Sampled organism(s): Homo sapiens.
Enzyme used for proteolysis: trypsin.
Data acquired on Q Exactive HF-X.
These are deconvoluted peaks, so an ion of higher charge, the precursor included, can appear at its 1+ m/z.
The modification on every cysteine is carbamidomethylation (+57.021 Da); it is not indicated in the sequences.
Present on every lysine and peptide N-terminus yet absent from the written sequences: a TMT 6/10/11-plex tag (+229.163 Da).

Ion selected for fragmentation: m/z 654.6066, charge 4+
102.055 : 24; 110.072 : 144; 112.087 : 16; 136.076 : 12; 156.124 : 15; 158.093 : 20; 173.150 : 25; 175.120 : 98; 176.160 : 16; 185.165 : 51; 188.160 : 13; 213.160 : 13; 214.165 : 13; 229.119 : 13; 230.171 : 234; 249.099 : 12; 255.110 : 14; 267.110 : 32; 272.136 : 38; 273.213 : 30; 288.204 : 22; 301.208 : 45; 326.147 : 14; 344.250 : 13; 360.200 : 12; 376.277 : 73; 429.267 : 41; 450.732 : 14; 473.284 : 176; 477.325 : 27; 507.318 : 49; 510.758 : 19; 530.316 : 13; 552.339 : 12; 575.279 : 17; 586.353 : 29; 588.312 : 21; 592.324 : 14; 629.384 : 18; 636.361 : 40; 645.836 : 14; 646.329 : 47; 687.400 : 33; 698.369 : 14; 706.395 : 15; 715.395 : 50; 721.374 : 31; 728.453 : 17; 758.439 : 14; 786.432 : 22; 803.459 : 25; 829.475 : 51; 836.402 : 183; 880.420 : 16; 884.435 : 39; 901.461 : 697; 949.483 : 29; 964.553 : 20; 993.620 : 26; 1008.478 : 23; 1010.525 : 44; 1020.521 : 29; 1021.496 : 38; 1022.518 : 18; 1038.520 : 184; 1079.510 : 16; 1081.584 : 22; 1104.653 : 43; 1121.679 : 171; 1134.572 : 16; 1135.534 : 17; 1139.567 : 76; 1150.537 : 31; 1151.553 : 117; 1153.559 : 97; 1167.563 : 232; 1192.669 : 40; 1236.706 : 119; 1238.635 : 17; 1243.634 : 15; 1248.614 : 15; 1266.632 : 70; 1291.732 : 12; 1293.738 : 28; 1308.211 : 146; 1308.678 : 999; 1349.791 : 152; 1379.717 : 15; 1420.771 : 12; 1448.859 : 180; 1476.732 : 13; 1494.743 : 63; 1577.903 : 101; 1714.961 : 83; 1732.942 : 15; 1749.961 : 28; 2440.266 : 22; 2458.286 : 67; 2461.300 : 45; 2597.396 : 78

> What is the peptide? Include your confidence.
RAEEADHEVLDQKEMK
Chance of being right: 99%

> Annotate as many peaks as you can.
y1 (376.277), y2 (507.318), y3 (636.361), y4 (993.620), y5 (1121.679), y6 (1236.706), y7 (1349.791), y8 (1448.859), y9 (1577.903), y10 (1714.961), b3 (586.353), b4 (715.395), b5 (786.432), b6 (901.461), b7 (1038.520), b8 (1167.563), b9 (1266.632), b10 (1379.717), b11 (1494.743), y5-NH3 (1104.653), y5-H2O(2+) (552.339), b4-NH3 (698.369), b6-NH3 (884.435), b7-NH3 (1021.496), b7-H2O(2+) (510.758), b8-NH3 (1150.537), b8-H2O(2+) (575.279), b9-H2O (1248.614), b11-H2O (1476.732), a4 (687.400), a5 (758.439), a7 (1010.525), a8 (1139.567), a9 (1238.635), p(2+) (1308.211), internal VL-CO (185.165), internal VL (213.160), internal EV (229.119), internal HE-H2O (249.099), internal HE (267.110), imm(E) (102.055), imm(H) (110.072), imm(R-NH3) (112.087), tag ion (230.171)